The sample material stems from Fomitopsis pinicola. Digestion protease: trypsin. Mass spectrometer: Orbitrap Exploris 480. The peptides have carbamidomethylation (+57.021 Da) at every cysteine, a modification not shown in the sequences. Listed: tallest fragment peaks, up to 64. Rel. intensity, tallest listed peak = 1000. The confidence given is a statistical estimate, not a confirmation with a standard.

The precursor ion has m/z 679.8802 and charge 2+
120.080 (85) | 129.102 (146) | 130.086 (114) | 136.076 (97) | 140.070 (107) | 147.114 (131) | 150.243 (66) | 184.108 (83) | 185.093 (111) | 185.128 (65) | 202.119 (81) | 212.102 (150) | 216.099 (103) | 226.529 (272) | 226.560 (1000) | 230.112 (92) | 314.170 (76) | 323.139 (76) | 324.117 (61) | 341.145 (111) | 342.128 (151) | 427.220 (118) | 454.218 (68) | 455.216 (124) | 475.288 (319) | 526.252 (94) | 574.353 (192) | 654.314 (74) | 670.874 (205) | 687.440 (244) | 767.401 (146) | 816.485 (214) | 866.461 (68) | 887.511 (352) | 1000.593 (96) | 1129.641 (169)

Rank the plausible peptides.
QTELAELVSQIK (prob. 99%)

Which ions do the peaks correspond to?
147.114,y1
475.288,y4
574.353,y5
687.440,y6
816.485,y7
887.511,y8
1000.593,y9
1129.641,y10
230.112,b2
129.102,y1-H2O
130.086,y1-NH3
212.102,b2-H2O
341.145,b3-H2O
342.128,b3-NH3
455.216,b4-NH3
526.252,b5-NH3
654.314,b6-H2O
767.401,b7-H2O
866.461,b8-H2O
202.119,a2
670.874,prec-H2O++
185.128,internal LA
216.099,internal SQ
314.170,internal ELA

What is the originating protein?
NAD-binding protein (FOMPIDRAFT_120251, S8FAK1, Fomitopsis schrenkii), residues 41 to 52.

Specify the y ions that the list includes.
y1, y4, y5, y6, y7, y8, y9 and y10.